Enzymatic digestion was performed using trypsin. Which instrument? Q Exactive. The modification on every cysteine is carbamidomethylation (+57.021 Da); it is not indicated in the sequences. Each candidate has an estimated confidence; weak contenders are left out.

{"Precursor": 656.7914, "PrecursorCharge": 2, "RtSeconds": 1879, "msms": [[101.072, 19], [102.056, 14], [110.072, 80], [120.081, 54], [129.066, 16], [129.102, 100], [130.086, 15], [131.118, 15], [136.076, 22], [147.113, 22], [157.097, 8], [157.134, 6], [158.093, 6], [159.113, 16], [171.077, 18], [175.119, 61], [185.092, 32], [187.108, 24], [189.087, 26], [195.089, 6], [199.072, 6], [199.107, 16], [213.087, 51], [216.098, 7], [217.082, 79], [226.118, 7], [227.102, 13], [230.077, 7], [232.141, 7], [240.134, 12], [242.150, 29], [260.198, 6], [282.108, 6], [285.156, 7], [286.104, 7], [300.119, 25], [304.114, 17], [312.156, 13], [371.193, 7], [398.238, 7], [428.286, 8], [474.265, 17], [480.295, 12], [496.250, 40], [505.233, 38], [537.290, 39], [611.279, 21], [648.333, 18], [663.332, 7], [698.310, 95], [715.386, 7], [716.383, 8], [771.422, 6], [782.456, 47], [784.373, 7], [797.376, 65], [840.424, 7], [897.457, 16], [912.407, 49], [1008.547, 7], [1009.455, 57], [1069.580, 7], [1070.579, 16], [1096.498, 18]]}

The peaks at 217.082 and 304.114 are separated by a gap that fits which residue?
The difference is 87.032, which corresponds to serine (S), residue mass 87.032.

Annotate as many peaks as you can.
y1 at 175.119, y2 at 232.141, y4 at 496.250, y5 at 611.279, y6 at 698.310, y7 at 797.376, y8 at 912.407, y9 at 1009.455, y9²⁺ at 505.233, y10 at 1096.498, b2 at 217.082, b3 at 304.114, y1-NH3 at 158.093, b2-H2O at 199.072, b3-H2O at 286.104, a2 at 189.087, int SP-CO at 157.097, int VS-CO at 159.113, int SP at 185.092, int VS at 187.108, int PD at 213.087, int DSP-H2O at 282.108, int DSP at 300.119, int PDV at 312.156, imm. Y at 136.076

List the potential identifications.
1. TDSPDVSDTYGR (highly likely, 90%)

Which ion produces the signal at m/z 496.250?
The ion at m/z 496.250 is y4, corresponding to the last 4 residues (TYGR), charge 1+.

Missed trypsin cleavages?
There are none.